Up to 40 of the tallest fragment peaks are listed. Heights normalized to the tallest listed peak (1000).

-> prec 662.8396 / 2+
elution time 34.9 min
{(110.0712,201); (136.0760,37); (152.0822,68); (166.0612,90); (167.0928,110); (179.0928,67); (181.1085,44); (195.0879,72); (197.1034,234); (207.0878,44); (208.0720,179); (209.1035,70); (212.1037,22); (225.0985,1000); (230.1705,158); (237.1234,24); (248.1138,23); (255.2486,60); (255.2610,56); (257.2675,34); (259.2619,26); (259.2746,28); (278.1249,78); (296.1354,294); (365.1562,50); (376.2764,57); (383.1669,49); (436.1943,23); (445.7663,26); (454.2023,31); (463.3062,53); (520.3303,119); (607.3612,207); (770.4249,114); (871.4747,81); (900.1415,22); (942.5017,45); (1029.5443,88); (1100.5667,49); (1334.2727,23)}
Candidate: SHASATYSGSK(tmt)
P(correct): 0.99
Modifications: a TMT 6/10/11-plex tag on K11
Chemical formula: C53[13C]4H90N15[15N]O20
Precursor error: +1.9 ppm
Share of listed intensity explained: 77%
Cleavages seen: 9 of 10
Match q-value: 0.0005
From protein: VWFD domain-containing protein (MGAL_10B092382A, A0A8B6HNF8)
Measured neutral mass: 1323.665 Da
Annotation:
{(110.0712,201) imm. H; (136.0760,37) imm. Y; (152.0822,68) unassigned; (166.0612,90) unassigned; (167.0928,110) unassigned; (179.0928,67) unassigned; (181.1085,44) internal-HA-CO; (195.0879,72) unassigned; (197.1034,234) a2+; (207.0878,44) b2-H2O+; (208.0720,179) unassigned; (209.1035,70) internal-HA; (212.1037,22) unassigned; (225.0985,1000) b2+; (230.1705,158) whole tag; (237.1234,24) unassigned; (248.1138,23) unassigned; (255.2486,60) unassigned; (255.2610,56) unassigned; (257.2675,34) unassigned; (259.2619,26) unassigned; (259.2746,28) unassigned; (278.1249,78) b6++; (296.1354,294) b3+; (365.1562,50) b4-H2O+; (376.2764,57) y1+; (383.1669,49) b4+; (436.1943,23) b5-H2O+; (445.7663,26) unassigned; (454.2023,31) b5+; (463.3062,53) y2+; (520.3303,119) y3+; (607.3612,207) y4+; (770.4249,114) y5+; (871.4747,81) y6+; (900.1415,22) unassigned; (942.5017,45) y7+; (1029.5443,88) y8+; (1100.5667,49) y9+; (1334.2727,23) unassigned}

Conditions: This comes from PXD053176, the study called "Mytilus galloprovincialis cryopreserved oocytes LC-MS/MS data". Derived from Mytilus galloprovincialis. The digestion used trypsin. Instrument for these spectra: LTQ Orbitrap Elite.